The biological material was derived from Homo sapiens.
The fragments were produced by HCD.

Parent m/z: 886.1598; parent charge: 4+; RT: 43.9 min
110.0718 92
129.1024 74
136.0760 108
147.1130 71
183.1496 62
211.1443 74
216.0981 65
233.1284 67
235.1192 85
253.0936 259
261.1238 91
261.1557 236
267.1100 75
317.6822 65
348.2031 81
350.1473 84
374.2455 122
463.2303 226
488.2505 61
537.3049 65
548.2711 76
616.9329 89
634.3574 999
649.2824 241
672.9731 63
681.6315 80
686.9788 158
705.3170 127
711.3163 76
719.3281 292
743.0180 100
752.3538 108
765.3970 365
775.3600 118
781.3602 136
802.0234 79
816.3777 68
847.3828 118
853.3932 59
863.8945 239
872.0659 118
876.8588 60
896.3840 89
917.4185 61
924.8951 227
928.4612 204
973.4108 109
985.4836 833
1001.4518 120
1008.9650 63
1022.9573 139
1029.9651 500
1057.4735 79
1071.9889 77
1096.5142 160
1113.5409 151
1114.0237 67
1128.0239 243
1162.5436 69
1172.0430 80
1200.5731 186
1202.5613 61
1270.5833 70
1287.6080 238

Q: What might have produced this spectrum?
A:
  IPHDPVALEEHFRDDDDGPVSSQGYMPYLNK - very high, 99%

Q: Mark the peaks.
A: [(147.1130, "y1+ +K"), (261.1557, "y2+ +N"), (537.3049, "y4+ +YL"), (634.3574, "y5+ +P"), (317.6822, "y5++"), (765.3970, "y6+ +M"), (928.4612, "y7+ +Y"), (985.4836, "y8+ +G"), (1113.5409, "y9+ +Q"), (1200.5731, "y10+ +S"), (1287.6080, "y11+ +S"), (211.1443, "b2+ +IP"), (348.2031, "b3+ +H"), (463.2303, "b4+ +D"), (1001.4518, "b17++"), (1029.9651, "b18++ +G"), (686.9788, "b18+++"), (719.3281, "b19+++ +P"), (1128.0239, "b20++ +V"), (752.3538, "b20+++"), (781.3602, "b21+++ +S"), (872.0659, "b24+++ +SQG"), (129.1024, "y1-H2O+"), (1096.5142, "y9-NH3+"), (1270.5833, "y11-NH3+"), (1162.5436, "b21-H2O++"), (183.1496, "a2+"), (216.0981, "internal SQ"), (233.1284, "internal PY-CO"), (235.1192, "internal PH"), (253.0936, "internal HD"), (261.1238, "internal PY"), (267.1100, "internal EH"), (350.1473, "internal PHD"), (488.2505, "internal PYLN"), (110.0718, "immonium H"), (136.0760, "immonium Y")]